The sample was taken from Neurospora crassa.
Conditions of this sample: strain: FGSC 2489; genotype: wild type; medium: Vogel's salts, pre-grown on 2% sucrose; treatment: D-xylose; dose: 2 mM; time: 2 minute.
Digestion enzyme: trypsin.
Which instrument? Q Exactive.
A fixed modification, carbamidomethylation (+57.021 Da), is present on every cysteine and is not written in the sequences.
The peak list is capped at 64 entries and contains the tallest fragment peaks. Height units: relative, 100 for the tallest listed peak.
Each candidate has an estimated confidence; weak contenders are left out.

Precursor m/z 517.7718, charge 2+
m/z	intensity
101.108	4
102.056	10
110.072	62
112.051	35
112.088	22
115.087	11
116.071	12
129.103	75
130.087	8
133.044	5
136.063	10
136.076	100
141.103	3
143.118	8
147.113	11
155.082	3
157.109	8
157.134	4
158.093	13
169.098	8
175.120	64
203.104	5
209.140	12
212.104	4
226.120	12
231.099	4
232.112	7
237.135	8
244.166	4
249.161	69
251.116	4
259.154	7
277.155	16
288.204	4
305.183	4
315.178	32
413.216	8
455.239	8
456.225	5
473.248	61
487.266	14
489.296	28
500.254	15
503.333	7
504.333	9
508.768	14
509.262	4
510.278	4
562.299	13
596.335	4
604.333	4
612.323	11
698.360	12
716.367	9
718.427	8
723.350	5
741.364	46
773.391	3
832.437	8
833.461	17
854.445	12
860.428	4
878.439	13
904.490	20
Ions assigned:
y1 175.120
y5 473.248
y6 2+ 315.178
b2 277.155
b4 562.299
b6 716.367
b7 773.391
b8 860.428
y1-H2O 157.109
y1-NH3 158.093
y5-H2O 455.239
y5-NH3 456.225
y6-NH3 612.323
y7-NH3 741.364
y8-NH3 854.445
b6-H2O 698.360
a2 249.161
a8 832.437
precursor-H2O 2+ 508.768
precursor-NH3 2+ 509.262
internal-PG 155.082
internal-PGG 212.104
immonium E 102.056
immonium R-NH3 112.088
immonium Y 136.076
Peptide: YIERPGGSR
Est. probability: 0.99
PTMs: none | Molecular formula: C44H71N15O14 | Matched intensity: 53% | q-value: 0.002 | Protein: TOM6 (tom6, Q1K6I2) | Precursor neutral mass: 1033.529 Da | Order taken from the database: Y1-I2, P5-G6